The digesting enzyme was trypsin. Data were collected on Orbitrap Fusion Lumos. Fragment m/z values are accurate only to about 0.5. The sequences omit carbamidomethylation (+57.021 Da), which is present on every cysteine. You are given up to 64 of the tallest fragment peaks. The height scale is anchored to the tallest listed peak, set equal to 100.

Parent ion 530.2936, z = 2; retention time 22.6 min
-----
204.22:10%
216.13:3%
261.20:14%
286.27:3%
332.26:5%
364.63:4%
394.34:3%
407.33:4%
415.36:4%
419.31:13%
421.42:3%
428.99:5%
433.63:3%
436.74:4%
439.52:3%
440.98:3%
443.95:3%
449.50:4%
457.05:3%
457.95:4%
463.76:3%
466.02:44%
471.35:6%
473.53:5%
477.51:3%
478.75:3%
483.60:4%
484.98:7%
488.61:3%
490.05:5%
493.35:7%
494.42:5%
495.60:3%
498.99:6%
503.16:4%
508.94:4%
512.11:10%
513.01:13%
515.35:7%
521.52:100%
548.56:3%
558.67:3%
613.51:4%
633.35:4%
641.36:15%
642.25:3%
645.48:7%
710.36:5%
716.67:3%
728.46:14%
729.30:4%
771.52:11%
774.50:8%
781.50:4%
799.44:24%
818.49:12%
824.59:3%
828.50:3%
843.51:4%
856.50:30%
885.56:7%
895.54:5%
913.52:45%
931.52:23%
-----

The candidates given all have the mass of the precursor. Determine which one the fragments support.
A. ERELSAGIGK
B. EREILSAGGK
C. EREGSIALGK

B; EREILSAGGK.

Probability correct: 0.99
Peak identities: 204.22 y2 | 261.20 y3 | 286.27 b2 | 332.26 y4 | 415.36 b3 | 419.31 y5 | 466.02 y9 2+ | 515.35 y6-NH3 | 521.52 p-H2O 2+ | 641.36 b5 | 642.25 b5 iso1 | 645.48 y7 | 710.36 b6-H2O | 728.46 b6 | 729.30 b6 iso1 | 771.52 a7 | 774.50 y8 | 781.50 b7-H2O | 799.44 b7 | 828.50 a8 | 856.50 b8 | 885.56 a9 | 895.54 b9-H2O | 913.52 b9